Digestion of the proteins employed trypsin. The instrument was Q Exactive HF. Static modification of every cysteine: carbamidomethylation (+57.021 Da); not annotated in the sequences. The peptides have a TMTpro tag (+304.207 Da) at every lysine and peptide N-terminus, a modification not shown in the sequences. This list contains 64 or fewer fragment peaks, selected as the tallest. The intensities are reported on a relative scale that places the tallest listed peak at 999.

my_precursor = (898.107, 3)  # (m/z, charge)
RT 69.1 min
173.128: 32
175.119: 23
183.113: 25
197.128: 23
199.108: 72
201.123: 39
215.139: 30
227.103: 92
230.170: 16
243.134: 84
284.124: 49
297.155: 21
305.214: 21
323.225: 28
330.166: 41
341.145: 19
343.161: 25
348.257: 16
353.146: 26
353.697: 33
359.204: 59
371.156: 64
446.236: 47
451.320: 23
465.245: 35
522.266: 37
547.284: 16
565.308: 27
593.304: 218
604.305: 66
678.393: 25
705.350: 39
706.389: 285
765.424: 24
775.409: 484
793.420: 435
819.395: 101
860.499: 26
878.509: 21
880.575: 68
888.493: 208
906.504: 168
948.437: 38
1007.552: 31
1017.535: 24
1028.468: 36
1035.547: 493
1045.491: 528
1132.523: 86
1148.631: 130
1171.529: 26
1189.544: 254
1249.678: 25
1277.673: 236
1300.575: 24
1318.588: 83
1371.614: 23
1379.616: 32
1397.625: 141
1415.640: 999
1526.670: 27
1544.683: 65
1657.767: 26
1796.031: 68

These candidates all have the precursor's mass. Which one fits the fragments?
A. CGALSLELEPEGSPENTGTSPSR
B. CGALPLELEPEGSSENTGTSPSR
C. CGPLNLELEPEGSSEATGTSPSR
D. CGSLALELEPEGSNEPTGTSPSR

A - CGALSLELEPEGSPENTGTSPSR. Matched b and y ions stand at 24 for A, 12 for B, 8 for C and 20 for D.

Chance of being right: 0.99
Fragment ions:
m/z 175.119: y1
m/z 359.204: y3
m/z 446.236: y4
m/z 547.284: y5
m/z 604.305: y6
m/z 705.350: y7
m/z 819.395: y8
m/z 948.437: y9
m/z 1045.491: y10
m/z 1132.523: y11
m/z 1189.544: y12
m/z 1318.588: y13
m/z 1415.640: y14
m/z 1544.683: y15
m/z 1657.767: y16
m/z 465.245: b1
m/z 522.266: b2
m/z 593.304: b3
m/z 706.389: b4
m/z 793.420: b5
m/z 906.504: b6
m/z 1035.547: b7
m/z 1148.631: b8
m/z 1277.673: b9
m/z 1028.468: y10-NH3
m/z 1171.529: y12-H2O
m/z 1300.575: y13-H2O
m/z 1397.625: y14-H2O
m/z 1526.670: y15-H2O
m/z 775.409: b5-H2O
m/z 888.493: b6-H2O
m/z 1017.535: b7-H2O
m/z 565.308: a3
m/z 678.393: a4
m/z 765.424: a5
m/z 878.509: a6
m/z 1007.552: a7
m/z 1249.678: a9
m/z 173.128: internal-LS-CO
m/z 183.113: internal-LS-H2O
m/z 199.108: internal-EP-CO
m/z 201.123: internal-LS
m/z 215.139: internal-LE-CO
m/z 227.103: internal-EP
m/z 243.134: internal-LE
m/z 284.124: internal-PEG
m/z 330.166: internal-SLE
m/z 341.145: internal-PEN
m/z 343.161: internal-GTSP
m/z 371.156: internal-PEGS
m/z 305.214: cleaved tag